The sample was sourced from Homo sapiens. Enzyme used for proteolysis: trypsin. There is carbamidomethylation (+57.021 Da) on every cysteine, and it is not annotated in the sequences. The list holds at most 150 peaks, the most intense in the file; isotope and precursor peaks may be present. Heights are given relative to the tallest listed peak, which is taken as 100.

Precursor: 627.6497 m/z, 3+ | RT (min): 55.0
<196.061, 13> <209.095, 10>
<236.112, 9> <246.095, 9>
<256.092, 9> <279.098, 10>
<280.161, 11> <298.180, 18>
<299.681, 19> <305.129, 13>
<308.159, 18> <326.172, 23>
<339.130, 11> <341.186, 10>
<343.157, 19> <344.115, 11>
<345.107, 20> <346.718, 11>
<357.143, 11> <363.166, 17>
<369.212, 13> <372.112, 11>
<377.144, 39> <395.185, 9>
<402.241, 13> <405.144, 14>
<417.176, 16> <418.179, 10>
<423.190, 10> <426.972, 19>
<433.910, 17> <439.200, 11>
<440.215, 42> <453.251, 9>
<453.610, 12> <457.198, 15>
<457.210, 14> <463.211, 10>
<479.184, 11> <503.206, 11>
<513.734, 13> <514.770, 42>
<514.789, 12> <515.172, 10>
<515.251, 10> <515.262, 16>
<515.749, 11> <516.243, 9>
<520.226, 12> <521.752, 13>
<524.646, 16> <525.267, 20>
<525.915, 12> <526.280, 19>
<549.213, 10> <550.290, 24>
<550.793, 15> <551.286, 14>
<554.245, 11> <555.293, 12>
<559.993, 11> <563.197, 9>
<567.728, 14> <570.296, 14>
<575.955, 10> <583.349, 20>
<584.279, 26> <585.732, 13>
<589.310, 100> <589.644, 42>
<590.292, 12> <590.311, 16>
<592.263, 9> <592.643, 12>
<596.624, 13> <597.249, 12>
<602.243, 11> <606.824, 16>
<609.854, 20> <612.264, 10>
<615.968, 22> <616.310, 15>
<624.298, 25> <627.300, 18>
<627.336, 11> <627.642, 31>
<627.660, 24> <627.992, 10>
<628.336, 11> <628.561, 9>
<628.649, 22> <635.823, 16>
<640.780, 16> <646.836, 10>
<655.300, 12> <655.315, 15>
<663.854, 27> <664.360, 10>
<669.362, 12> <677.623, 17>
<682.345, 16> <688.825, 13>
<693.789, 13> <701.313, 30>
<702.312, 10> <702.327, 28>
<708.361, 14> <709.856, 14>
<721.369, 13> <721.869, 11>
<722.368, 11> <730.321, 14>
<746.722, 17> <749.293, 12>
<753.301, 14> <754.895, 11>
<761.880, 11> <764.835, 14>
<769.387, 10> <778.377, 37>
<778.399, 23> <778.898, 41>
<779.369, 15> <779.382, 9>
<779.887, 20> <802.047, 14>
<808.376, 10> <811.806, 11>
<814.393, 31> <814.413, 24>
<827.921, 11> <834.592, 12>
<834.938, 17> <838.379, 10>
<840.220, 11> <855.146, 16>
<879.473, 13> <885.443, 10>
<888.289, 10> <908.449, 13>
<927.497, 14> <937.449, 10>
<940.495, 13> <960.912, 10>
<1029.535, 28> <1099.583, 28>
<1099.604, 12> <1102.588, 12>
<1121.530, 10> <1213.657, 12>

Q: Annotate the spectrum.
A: 701.313 = y6; 814.413 = y7; 927.497 = y8; 514.770 = y9^2+; 1099.583 = y10; 550.290 = y10^2+; 606.824 = y11^2+; 663.854 = y12^2+; 721.369 = y13^2+; 778.399 = y14^2+; 834.938 = y15^2+; 589.310 = y16^3+; 326.172 = b3; 440.215 = b4; 769.387 = y14-H2O^2+; 308.159 = b3-H2O; 423.190 = b4-NH3; 298.180 = a3; 550.793 = y10^2+ M+1; 589.644 = y16^3+ M+1; 664.360 = y12^2+ M+1; 702.312 = y6 M+1; 721.869 = y13^2+ M+1; 722.368 = y13^2+ M+2; 778.898 = y14^2+ M+1

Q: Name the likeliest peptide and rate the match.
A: DPLNDNIATLLHQSSDK
Probability correct: 99%